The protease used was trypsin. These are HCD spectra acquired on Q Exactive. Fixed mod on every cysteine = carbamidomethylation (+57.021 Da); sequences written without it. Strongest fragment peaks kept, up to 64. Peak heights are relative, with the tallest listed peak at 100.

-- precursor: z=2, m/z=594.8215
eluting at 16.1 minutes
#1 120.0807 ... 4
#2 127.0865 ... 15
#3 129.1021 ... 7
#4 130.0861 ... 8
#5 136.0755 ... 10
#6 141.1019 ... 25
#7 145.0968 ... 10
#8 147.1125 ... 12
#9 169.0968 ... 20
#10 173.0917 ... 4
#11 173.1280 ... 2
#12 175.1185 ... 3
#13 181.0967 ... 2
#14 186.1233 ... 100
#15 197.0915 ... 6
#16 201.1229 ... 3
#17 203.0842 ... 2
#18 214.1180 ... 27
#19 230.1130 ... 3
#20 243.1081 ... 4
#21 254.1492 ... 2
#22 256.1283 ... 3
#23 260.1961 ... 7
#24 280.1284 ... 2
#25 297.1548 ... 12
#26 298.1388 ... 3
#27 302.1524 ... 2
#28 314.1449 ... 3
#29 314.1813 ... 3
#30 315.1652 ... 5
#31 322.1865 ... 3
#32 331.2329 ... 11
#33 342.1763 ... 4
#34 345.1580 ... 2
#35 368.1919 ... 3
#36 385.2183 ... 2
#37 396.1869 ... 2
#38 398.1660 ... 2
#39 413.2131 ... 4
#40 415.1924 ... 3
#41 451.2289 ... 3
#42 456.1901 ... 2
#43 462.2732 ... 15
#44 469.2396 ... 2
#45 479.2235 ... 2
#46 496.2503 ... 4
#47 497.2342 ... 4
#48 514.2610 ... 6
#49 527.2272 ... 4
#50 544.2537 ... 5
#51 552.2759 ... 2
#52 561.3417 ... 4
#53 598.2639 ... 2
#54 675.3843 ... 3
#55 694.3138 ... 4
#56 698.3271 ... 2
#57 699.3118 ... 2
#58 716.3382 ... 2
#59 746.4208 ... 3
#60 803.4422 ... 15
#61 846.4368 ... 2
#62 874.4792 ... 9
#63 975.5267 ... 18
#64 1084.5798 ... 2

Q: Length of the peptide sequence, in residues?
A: 12 residues.

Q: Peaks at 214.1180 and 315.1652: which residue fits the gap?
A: The two peaks differ by 101.0472; this matches threonine (T), residue mass 101.0477.

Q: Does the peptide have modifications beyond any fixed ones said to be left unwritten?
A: No, none.

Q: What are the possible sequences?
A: NVTAGANVMALK - firm

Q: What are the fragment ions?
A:
| m/z | ion |
|---|---|
| 147.1125 | y_1 +K |
| 260.1961 | y_2 +L |
| 331.2329 | y_3 +A |
| 462.2732 | y_4 +M |
| 561.3417 | y_5 +V |
| 675.3843 | y_6 +N |
| 746.4208 | y_7 +A |
| 803.4422 | y_8 +G |
| 874.4792 | y_9 +A |
| 975.5267 | y_10 +T |
| 214.1180 | b_2 +NV |
| 315.1652 | b_3 +T |
| 514.2610 | b_6 +AGA |
| 129.1021 | y_1-H2O |
| 130.0861 | y_1-NH3 |
| 197.0915 | b_2-NH3 |
| 297.1548 | b_3-H2O |
| 298.1388 | b_3-NH3 |
| 368.1919 | b_4-H2O |
| 496.2503 | b_6-H2O |
| 497.2342 | b_6-NH3 |
| 186.1233 | a_2 |
| 145.0968 | TA-CO internal |
| 173.0917 | TA internal |
| 173.1280 | VT-CO internal |
| 201.1229 | VT internal |
| 203.0842 | MA internal |
| 230.1130 | TAG internal |
| 243.1081 | GAN internal |
| 302.1524 | VMA internal |
| 314.1449 | AGAN internal |
| 342.1763 | GANV internal |
| 345.1580 | NVM internal |

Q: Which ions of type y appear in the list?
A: y1, y2, y3, y4, y5, y6, y7, y8, y9 and y10.

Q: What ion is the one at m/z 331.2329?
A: The ion y_3 gives the peak at m/z 331.2329; it corresponds to the last 3 residues (ALK), charge 1+.

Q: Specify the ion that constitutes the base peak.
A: That peak, m/z 186.1233, is a_2: the first 2 residues (NV), charge 1+, minus CO.

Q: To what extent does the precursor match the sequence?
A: The theoretical value, m/z 594.8239, yields a relative error of -4.0 ppm.